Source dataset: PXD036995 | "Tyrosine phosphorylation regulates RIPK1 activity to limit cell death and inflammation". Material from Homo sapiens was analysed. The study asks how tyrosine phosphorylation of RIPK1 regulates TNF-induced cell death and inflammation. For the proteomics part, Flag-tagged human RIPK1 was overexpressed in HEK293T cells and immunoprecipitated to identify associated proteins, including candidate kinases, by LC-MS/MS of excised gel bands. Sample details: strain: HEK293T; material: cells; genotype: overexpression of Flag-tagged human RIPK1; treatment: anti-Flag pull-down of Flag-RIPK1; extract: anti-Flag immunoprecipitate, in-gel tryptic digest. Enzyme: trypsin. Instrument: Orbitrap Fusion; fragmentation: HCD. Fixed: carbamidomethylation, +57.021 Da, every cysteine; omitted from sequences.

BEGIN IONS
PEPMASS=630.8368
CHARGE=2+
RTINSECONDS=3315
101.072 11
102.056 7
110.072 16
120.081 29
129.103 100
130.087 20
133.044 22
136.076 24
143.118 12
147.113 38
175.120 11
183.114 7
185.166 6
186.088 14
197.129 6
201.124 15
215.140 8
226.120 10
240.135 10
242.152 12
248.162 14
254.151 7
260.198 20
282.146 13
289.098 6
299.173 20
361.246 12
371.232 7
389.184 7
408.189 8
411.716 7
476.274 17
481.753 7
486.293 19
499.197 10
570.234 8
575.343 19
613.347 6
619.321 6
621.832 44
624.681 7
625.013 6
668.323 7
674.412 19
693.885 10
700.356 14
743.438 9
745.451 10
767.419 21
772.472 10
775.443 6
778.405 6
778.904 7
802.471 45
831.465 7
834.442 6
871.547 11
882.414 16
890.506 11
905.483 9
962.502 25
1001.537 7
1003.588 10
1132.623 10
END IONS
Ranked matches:
#1 QGLCGAVVDLTK: 0.99
Precursor mass error: +3.7 ppm; Backbone bonds with an ion: 10 of 11; Neutral mass: 1259.659 Da
Peak identities: 101.072 -> a1; 129.103 -> y1-H2O; 130.087 -> y1-NH3; 133.044 -> C(cam) immonium; 147.113 -> y1; 186.088 -> b2; 197.129 -> int. LT-H2O; 215.140 -> int. LT; 248.162 -> y2; 282.146 -> b3-NH3; 289.098 -> int. CGA; 299.173 -> b3; 361.246 -> y3; 476.274 -> y4; 481.753 -> y9++; 499.197 -> b5-NH3; 570.234 -> b6-NH3; 575.343 -> y5; 621.832 -> prec-H2O++; 668.323 -> b7-H2O; 674.412 -> y6; 745.451 -> y7; 802.471 -> y8; 882.414 -> b9-H2O; 962.502 -> y9